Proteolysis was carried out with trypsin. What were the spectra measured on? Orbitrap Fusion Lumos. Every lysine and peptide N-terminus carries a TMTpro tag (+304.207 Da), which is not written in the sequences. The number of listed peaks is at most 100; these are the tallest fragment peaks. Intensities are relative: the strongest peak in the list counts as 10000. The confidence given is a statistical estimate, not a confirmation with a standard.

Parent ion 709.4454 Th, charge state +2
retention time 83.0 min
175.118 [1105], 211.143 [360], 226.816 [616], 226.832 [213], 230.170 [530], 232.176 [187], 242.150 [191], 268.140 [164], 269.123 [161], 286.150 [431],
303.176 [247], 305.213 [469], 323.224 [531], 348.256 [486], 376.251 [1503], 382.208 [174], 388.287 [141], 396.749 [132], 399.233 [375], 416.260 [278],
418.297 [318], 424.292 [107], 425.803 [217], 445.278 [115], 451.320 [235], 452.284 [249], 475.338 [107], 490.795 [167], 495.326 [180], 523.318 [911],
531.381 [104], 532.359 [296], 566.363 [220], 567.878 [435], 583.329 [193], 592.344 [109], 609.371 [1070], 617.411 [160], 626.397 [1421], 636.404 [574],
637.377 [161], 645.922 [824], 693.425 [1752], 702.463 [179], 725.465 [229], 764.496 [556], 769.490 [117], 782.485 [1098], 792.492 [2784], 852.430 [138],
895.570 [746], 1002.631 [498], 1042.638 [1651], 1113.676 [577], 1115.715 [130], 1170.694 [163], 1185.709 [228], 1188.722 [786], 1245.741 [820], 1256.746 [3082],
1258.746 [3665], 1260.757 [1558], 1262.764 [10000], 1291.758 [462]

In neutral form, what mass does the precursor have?
The neutral mass is 1416.876 Da, from (m/z − 1.00728) × 2.

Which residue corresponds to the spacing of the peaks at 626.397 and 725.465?
Delta = 99.068; match: valine (V) (residue mass 99.068).

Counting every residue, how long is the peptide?
10 amino acid residues.

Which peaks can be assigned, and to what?
175.12 y1 | 303.18 y2 | 416.26 y3 | 626.40 y5 | 725.47 y6 | 782.49 y7 | 895.57 y8 | 1042.64 y9 | 376.25 b1 | 523.32 b2 | 636.40 b3 | 693.43 b4 | 792.49 b5 | 1002.63 b7 | 1115.72 b8 | 286.15 y2-NH3 | 399.23 y3-NH3 | 609.37 y5-NH3 | 348.26 a1 | 495.33 a2 | 764.50 a5 | 452.28 internal PIIQ | 305.21 whole tag

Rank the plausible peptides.
AFLGVPIIQR - 99%